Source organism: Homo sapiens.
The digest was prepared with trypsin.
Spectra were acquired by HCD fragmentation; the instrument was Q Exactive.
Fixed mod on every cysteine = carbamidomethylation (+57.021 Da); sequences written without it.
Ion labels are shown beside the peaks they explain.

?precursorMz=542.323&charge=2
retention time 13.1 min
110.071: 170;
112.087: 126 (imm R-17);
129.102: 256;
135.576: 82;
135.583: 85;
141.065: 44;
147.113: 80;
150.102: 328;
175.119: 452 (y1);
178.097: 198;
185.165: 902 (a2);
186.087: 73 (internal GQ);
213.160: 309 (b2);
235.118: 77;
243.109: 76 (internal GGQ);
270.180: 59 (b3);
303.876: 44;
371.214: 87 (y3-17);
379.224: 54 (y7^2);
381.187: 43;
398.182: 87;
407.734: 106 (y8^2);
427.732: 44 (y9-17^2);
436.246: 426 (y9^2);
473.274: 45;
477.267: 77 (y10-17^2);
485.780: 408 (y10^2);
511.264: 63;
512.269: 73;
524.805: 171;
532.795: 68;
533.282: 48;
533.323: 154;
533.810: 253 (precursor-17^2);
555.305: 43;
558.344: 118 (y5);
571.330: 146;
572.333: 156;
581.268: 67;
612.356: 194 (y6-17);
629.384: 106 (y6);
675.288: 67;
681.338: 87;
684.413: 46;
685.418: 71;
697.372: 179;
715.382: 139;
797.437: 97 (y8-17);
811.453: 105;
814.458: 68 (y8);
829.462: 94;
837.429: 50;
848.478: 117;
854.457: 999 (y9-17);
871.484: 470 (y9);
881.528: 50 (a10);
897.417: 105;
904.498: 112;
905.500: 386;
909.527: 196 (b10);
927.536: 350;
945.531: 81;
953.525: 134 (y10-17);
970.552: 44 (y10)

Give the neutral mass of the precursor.
Mass (neutral) 1082.631 Da, computed as (m/z − 1.00728) × 2.

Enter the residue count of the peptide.
It has 11 residues.

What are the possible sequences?
1. LVGGQAGLGRR - almost certain, 99%

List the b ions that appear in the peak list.
b2, b3 and b10.